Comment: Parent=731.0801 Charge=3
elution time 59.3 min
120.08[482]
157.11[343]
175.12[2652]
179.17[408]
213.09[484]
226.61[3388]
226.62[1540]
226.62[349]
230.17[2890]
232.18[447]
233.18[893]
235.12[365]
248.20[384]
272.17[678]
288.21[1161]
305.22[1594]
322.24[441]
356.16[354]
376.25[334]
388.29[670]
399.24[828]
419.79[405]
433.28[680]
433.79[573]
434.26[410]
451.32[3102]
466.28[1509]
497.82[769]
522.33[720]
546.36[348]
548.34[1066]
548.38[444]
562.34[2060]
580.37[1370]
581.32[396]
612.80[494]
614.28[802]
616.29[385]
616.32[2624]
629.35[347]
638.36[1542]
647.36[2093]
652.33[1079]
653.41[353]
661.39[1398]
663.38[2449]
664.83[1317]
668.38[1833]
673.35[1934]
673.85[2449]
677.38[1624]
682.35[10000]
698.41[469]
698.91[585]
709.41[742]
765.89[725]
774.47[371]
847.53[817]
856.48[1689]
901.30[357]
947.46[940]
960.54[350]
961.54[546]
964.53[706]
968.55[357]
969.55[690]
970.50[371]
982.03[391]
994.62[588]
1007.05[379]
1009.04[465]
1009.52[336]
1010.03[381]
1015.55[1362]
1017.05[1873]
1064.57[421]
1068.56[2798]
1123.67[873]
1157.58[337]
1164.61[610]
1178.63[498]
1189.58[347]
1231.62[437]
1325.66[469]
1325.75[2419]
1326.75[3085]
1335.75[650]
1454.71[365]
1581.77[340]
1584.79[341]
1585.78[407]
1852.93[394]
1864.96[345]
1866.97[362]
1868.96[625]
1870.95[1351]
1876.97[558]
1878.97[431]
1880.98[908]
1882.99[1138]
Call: [TMTpro]-K[TMTpro]EQEPDFEEK[TMTpro], 99%
Modified residues: a TMTpro tag on the N-terminus, a TMTpro tag on K1 and a TMTpro tag on K10
Elemental formula: C79[13C]21H158N16[15N]6O31
Calculated monoisotopic mass: 2190.1990 Da
Precursor error: +8.9 ppm
Matched intensity: 19%
Bonds covered: 8 of 9
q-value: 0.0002
Source protein: Zinc finger CCCH domain-containing protein 18 (Zc3h18, Q0P678)
Organism: Mus musculus
Measured neutral mass: 2190.218 Da
Order not fixed by the main ion series: P5-D6
Explained peaks:
m/z 451.32: y1
m/z 1068.56: y6
m/z 562.34: b4^2
m/z 668.38: b6^2
m/z 856.48: y4
m/z 305.22: tag ion
m/z 580.37: y2
m/z 1123.67: b4
m/z 497.82: b3^2
m/z 709.41: y3
m/z 1335.75: b6
m/z 994.62: b3
m/z 433.79: b2^2
m/z 120.08: imm F
m/z 1325.66: y8
m/z 1454.71: y9

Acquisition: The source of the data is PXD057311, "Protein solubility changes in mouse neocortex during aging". This sample is of Mus musculus origin. The sample: run type: fraction series; material: neocortex; fraction: basic pH fraction 54. Peptides were generated by digestion with trypsin. MS/MS on Orbitrap Exploris 480, fragmentation by HCD.